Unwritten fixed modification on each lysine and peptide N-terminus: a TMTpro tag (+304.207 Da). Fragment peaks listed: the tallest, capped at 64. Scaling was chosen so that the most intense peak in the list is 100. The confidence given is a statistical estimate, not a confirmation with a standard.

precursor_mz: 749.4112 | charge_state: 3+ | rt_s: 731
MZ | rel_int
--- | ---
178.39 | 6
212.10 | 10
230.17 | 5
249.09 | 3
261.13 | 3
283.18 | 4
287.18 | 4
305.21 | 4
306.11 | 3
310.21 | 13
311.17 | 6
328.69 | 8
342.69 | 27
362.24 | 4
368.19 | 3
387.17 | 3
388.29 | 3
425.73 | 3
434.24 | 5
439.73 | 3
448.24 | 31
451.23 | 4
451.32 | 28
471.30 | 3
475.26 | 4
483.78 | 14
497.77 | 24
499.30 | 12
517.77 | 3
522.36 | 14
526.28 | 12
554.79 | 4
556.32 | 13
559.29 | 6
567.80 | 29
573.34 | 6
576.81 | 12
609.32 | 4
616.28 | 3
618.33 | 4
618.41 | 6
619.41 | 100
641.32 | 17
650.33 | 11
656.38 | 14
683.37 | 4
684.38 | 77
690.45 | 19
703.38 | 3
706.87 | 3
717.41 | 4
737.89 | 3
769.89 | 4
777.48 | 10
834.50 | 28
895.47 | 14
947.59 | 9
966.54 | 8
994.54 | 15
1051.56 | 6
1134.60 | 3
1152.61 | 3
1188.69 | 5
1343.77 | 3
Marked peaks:
451.32 y1
522.36 y2
619.41 y3
310.21 y3(2+)
690.45 y4
777.48 y5
834.50 y6
947.59 y7
362.24 b1
499.30 b2
556.32 b3
684.38 b4
342.69 b4(2+)
895.47 b6
448.24 b6(2+)
994.54 b7
497.77 b7(2+)
1051.56 b8
526.28 b8(2+)
1152.61 b9
576.81 b9(2+)
650.33 b10(2+)
706.87 b11(2+)
1188.69 y10-64
439.73 b6-17(2+)
517.77 b8-17(2+)
1134.60 b9-18
567.80 b9-18(2+)
641.32 b10-18(2+)
769.89 b13-18(2+)
471.30 a2
656.38 a4
966.54 a7
212.10 int. PN
249.09 int. TM[Oxidation]
261.13 int. M[Oxidation]L
306.11 int. GTM[Oxidation]
311.17 int. PNV
368.19 int. PNVG
616.28 int. PNVGTM[Oxidation]
305.21 intact tag
Candidate sequences:
* GHGQPNVGTM[Oxidation]LGSAPAK, probability 99%
Backbone bonds with an ion: 15 of 16 | Species: Saccharomyces cerevisiae | Observed mass: 2245.212 Da

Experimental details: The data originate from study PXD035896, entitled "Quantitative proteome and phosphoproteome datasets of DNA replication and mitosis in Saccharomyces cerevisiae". organism=Saccharomyces cerevisiae. Recorded for this sample: strain: W303; material: cells; genotype: wild type; medium: YEPD (yeast extract, peptone, glucose); method: TMT isobaric labelling. Proteolysis: trypsin. Ions fragmented via HCD.